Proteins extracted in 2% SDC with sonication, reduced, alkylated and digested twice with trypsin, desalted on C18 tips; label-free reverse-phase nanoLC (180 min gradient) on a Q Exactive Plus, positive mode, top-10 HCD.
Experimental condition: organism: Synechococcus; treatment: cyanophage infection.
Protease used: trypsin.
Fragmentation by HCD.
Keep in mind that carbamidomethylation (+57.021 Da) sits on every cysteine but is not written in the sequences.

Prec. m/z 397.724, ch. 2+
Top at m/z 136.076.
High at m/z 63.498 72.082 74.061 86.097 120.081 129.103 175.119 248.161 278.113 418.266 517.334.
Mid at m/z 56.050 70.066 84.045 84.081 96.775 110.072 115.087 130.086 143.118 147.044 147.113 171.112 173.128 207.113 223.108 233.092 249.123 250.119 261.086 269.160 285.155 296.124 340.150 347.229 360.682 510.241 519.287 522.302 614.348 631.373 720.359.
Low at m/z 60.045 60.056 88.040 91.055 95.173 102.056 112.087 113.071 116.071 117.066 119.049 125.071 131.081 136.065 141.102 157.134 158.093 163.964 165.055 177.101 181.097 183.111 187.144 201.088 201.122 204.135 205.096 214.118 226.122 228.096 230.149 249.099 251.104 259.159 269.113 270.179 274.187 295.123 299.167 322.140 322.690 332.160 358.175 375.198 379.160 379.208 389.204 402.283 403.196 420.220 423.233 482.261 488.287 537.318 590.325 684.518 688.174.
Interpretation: YNVAVTK
Posterior probability: 99%
Chemical formula: C36H59N9O11 | Monoisotopic mass: 793.4334 Da | Residues the ladder does not order: none
Ion assignments: y(1) at 147.113, y(2) at 248.161, y(3) at 347.229, y(4) at 418.266, y(5) at 517.334, y(6) at 631.373, b(2) at 278.113, y(1)-H2O at 129.103, y(1)-NH3 at 130.086, y(2)-H2O at 230.149, y(4)-NH3++ at 201.122, y(6)-NH3 at 614.348, b(2)-NH3 at 261.086, a(2) at 250.119, internal VA-CO at 143.118, internal VA at 171.112, internal NV at 214.118, internal VAV at 270.179, internal NVA at 285.155, immonium V at 72.082, immonium T at 74.061, immonium K-NH3 at 84.081, immonium Y at 136.076